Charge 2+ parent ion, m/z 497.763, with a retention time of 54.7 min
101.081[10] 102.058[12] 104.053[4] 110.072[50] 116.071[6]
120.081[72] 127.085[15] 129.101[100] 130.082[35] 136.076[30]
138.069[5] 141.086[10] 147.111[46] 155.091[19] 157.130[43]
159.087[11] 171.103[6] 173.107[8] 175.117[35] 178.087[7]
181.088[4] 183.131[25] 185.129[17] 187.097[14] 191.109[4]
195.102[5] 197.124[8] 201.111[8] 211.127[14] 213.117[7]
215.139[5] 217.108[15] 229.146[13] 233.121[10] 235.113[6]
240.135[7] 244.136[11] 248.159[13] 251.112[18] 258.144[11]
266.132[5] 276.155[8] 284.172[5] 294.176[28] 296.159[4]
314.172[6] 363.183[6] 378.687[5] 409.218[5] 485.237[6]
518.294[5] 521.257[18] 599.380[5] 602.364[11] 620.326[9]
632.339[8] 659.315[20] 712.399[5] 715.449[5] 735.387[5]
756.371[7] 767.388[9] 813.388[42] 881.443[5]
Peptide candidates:
#1 INFVGTDTK (0.99)
Intensity explained: 29% | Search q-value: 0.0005 | Measured neutral mass: 993.511 Da | Residues whose order the peaks leave open: G5-T6
Fragment ions:
m/z 120.08: F immonium
m/z 129.10: y1-H2O
m/z 147.11: y1
m/z 248.16: y2
m/z 363.18: y3
m/z 521.26: y5
m/z 620.33: y6
m/z 632.34: b6
m/z 767.39: y7
m/z 881.44: y8

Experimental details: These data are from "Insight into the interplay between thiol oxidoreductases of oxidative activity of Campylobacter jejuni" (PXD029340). The origin of the sample is Campylobacter jejuni subsp. jejuni 81116. Protein digestion was performed with trypsin. Instrument for these spectra: Q Exactive.